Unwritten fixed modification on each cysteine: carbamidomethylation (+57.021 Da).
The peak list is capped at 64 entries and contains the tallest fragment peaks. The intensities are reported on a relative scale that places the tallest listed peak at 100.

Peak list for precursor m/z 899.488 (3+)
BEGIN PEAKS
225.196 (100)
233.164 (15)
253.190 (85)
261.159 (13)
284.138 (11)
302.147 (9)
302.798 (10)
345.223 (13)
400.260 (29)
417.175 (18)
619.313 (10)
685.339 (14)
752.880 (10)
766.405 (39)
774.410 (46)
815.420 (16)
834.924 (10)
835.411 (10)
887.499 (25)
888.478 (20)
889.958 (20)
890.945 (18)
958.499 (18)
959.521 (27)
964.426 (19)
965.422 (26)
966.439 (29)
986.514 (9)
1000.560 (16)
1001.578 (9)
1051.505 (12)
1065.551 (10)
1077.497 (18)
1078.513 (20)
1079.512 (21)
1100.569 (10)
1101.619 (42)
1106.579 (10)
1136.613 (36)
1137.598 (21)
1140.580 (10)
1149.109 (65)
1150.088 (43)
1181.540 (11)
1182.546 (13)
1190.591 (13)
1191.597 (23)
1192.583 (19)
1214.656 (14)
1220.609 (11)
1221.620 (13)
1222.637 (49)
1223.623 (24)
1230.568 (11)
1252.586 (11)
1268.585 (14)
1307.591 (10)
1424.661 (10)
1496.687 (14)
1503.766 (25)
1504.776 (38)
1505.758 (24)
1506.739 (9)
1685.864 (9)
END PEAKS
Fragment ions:
y3: 345.223
y7: 774.410
y8: 887.499
y9: 1000.560
y10: 1101.619
y20²⁺: 1100.569
y21²⁺: 1149.109
y21³⁺: 766.405
y22²⁺: 1222.637
b2: 253.190
b3: 400.260
b12²⁺: 685.339
y21-NH3²⁺: 1140.580
b11-NH3²⁺: 619.313
a2: 225.196
Candidates: {"(+26.02)-IIFPAAEDKDQDLITIIGKEDAVR": "35%"}
Neutral mass: 2695.442 Da

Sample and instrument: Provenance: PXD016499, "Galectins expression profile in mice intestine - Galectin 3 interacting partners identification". The sample was taken from Mus musculus. Conditions of this sample: strain: C57BL/6; material: jejunum enterocytes. Proteins were subjected to digestion with trypsin. Ion dissociation was performed by HCD.